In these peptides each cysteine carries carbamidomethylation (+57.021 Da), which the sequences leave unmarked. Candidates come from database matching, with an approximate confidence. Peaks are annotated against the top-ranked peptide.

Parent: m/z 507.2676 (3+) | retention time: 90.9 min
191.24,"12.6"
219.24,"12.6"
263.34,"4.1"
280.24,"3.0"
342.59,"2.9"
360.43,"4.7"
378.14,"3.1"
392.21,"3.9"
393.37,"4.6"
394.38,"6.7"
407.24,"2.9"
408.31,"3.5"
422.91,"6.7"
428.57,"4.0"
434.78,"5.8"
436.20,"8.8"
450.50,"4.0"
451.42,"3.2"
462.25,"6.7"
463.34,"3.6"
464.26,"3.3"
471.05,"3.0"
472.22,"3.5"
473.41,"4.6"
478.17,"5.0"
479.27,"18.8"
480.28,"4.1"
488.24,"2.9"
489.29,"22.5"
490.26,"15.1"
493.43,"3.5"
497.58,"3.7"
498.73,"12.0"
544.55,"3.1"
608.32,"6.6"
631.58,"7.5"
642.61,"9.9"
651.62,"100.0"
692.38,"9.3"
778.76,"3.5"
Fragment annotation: 360.43 [y4], 473.41 [y5], 544.55 [y6], 631.58 [y7], 778.76 [y8], 651.62 [y13^2], 219.24 [b2], 642.61 [y13-H2O^2], 436.20 [b8-H2O^2], 191.24 [a2]
Top candidate: AFSADHLFSALGGVK (very high, 99%)
Modifications: none
Chemical formula: C70H106N18O20
Matched intensity: 48%
Backbone bonds with an ion: 6 of 14
Protein: Transporter (MXAN_6976, Q1CWY2)
Position in protein: 95-109
Observed mass: 1518.781 Da
Order taken from the database: A1-F2, S3-L7, G12-K15

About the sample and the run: The sample was sourced from Myxococcus xanthus DK 1622. Sample details: strain: DK1622; material: colony cells from interaction zone; medium: CTT agar (1.5%); pairing: wild type with wild type (non-boundary); genotype: wild type. The digest was prepared with trypsin. Mass spectrometer: LTQ Orbitrap Velos. Fragmentation method: CID. Fragments were measured at unit resolution, so match them within 0.5 m/z.